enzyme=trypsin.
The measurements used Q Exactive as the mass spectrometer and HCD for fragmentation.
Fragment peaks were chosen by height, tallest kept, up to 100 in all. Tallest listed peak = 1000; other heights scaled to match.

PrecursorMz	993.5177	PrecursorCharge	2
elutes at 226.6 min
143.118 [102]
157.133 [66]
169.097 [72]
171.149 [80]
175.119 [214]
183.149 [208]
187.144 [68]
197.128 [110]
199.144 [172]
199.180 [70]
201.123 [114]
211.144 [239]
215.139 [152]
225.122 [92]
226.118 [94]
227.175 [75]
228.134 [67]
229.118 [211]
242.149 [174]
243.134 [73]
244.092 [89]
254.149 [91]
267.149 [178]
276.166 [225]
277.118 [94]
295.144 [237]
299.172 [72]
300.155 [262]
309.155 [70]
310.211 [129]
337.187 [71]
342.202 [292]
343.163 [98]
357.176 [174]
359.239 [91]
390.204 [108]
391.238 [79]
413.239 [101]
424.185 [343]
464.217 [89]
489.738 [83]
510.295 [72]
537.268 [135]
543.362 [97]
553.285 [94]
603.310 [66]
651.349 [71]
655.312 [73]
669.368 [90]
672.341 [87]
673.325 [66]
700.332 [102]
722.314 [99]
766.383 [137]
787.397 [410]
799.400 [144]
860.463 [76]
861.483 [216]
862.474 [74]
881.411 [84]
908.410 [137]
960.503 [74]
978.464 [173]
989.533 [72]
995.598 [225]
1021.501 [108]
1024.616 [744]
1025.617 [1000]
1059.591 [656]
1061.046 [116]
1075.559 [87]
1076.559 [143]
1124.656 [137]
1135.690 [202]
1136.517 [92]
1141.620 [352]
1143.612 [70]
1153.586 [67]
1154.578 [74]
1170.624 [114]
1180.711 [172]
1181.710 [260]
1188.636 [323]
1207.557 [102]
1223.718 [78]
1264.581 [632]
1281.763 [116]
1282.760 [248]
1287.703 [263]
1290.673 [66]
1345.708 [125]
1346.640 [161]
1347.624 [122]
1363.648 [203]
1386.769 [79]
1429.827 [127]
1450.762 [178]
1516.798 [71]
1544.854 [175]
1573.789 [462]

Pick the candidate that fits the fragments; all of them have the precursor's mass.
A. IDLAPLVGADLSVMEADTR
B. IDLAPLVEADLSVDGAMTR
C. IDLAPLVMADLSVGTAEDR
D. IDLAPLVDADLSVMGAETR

Candidate A. The b and y ions that match come to 15 for A, 10 for B, 9 for C and 10 for D.

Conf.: 0.99
What each peak is: 175.119 [y1], 276.166 [y2], 722.314 [y6], 908.410 [y8], 1021.501 [y9], 1136.517 [y10], 1207.557 [y11], 1264.581 [y12], 1363.648 [y13], 1573.789 [y15], 787.397 [y15^2+], 229.118 [b2], 342.202 [b3], 413.239 [b4], 510.295 [b5], 673.325 [y13-H2O^2+], 201.123 [a2], 228.134 [int VGA], 244.092 [int GAD], 300.155 [int DLA], 310.211 [int PLV], 343.163 [int VGAD], 357.176 [int GADL]